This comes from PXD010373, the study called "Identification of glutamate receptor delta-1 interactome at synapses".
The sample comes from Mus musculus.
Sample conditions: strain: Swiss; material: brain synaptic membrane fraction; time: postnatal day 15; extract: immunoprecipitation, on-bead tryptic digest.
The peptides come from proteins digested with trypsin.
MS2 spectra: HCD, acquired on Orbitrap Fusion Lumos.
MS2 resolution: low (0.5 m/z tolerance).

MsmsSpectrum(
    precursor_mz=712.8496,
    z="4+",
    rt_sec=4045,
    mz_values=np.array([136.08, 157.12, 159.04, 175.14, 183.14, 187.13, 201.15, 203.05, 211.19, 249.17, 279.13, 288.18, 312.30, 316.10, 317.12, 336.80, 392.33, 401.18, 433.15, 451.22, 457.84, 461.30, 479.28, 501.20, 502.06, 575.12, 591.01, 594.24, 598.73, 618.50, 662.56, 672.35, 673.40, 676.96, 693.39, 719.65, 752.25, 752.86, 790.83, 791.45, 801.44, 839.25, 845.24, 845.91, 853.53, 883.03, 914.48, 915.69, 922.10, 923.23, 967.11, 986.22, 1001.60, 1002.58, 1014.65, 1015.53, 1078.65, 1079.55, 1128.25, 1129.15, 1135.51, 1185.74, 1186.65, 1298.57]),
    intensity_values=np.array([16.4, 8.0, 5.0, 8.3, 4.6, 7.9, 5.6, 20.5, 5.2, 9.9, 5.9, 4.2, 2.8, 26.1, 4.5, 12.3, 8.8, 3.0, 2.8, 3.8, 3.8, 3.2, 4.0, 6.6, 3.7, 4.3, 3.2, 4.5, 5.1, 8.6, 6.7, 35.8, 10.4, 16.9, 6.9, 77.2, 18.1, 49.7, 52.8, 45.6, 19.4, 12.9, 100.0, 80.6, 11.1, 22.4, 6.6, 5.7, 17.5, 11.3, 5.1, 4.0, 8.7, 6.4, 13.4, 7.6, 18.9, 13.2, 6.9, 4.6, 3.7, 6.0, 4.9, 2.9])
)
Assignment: SDIYDVGAGQHLELDYASLEPSRQGK (secure, 99%)
Mods: none | Calculated mass: 2847.3675 Da | Precursor error: +0.6 ppm | Intensity explained: 66% | Backbone bonds with an ion: 15 of 25 | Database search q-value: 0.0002 | Organism: Mus musculus | Precursor neutral mass: 2847.369 Da | Stretches of unproven order: S1-D2, G7-A8, L12-D15, Y16-A17, S22-K26
What each peak is: {"Imm-Y": 136.08, "a2": 175.14, "y2-NH3": 187.13, "b2": 203.05, "b3": 316.10, "y6^2": 336.80, "y7^2": 401.18, "a4": 451.22, "y8^2": 457.84, "b4-H2O": 461.30, "b4": 479.28, "y5": 575.12, "b5": 594.24, "y11^2": 618.50, "y6": 672.35, "y6 13C": 673.40, "y18^3": 676.96, "y20^3": 719.65, "y21^3": 752.86, "y22^3": 790.83, "y7": 801.44, "y23^3": 845.24, "y15^2": 853.53, "y24^3": 883.03, "y8": 914.48, "y16^2": 922.10, "y17^2": 986.22, "y9": 1001.60, "y9 13C": 1002.58, "y18^2": 1014.65, "y20^2": 1078.65, "y21^2": 1128.25, "y22^2": 1185.74}